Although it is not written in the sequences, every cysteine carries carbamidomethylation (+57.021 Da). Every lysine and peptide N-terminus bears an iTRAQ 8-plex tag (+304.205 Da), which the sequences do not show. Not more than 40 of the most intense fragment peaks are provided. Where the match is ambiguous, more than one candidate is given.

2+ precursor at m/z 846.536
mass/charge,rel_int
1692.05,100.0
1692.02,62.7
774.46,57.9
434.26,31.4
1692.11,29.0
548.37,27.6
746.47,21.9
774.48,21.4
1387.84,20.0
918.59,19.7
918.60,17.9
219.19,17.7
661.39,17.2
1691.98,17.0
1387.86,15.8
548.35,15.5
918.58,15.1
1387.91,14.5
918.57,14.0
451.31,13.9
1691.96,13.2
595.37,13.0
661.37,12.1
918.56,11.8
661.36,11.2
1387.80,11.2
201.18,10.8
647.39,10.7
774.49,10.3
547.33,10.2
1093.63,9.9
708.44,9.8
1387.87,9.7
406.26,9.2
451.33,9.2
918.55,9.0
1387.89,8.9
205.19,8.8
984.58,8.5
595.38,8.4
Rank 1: ELGGIPIIGSK
P(correct): 0.90
Modifications: only the fixed ones; Chemical formula: C63[13C]14H134N18[15N]2O21; Monoisotopic mass: 1691.0443 Da; Matched intensity: 39%; Cleavages seen: 6 of 10; From protein: Armadillo repeat-containing domain-containing protein (LYPLA2, A0ABI7XYJ4); Observed mass: 1691.057 Da
Annotation:
- a1, 406.26
- b1, 434.26
- y1, 451.31
- y3, 595.37
- b4, 661.39
- y4, 708.44
- a5, 746.47
- b5, 774.46
- y6, 918.59
- parent, 1692.05

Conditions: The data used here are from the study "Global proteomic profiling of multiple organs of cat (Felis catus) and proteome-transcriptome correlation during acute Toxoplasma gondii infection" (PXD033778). The sample originates from Felis catus. The sample: time: 7 days post-infection. The peptides result from digestion with trypsin. Analysis was carried out on TripleTOF 5600.